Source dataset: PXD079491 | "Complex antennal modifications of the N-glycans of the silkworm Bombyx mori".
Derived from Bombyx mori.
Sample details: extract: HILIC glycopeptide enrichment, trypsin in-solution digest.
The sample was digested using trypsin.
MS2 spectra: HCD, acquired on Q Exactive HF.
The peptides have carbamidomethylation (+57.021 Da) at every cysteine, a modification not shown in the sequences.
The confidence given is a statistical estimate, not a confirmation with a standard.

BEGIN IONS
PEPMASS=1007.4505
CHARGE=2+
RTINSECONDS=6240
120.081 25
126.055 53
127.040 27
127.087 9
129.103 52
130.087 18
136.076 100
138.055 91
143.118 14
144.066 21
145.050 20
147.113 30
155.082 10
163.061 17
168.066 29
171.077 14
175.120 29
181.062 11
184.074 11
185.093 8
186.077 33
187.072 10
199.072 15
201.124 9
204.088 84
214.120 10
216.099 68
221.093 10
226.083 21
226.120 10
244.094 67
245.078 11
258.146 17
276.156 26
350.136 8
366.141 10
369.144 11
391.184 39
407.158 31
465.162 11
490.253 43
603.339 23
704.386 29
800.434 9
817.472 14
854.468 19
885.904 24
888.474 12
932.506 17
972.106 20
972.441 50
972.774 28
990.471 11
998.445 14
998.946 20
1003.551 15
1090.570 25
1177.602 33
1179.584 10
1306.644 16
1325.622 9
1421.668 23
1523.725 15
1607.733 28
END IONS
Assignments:
136.076 → immonium Y
216.099 → a_2
244.094 → b_2
129.103 → y_1-H2O
490.253 → y_4
391.184 → y_3
1177.602 → y_11
407.158 → b_3
147.113 → y_1
704.386 → y_6
1607.733 → y_15
276.156 → y_2
1090.570 → y_10
885.904 → y_16++
1421.668 → y_13
603.339 → y_5
226.083 → b_2-H2O
998.946 → parent-H2O++ 13C
130.087 → y_1-NH3
258.146 → y_2-H2O
932.506 → y_8
1306.644 → y_12
817.472 → y_7
998.445 → parent-H2O++
245.078 → internal ED
465.162 → internal YGED
221.093 → internal YG
187.072 → internal GE
350.136 → internal EYG
Peptide call: NEYGEDESSADLTIVDEK
Match confidence: confident
Calculated mass: 2012.8698 Da
Error: +8.2 ppm
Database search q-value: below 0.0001
Observed mass: 2012.886 Da
Order not shown by the fragments: N1-E2, G4-E5, S9-A10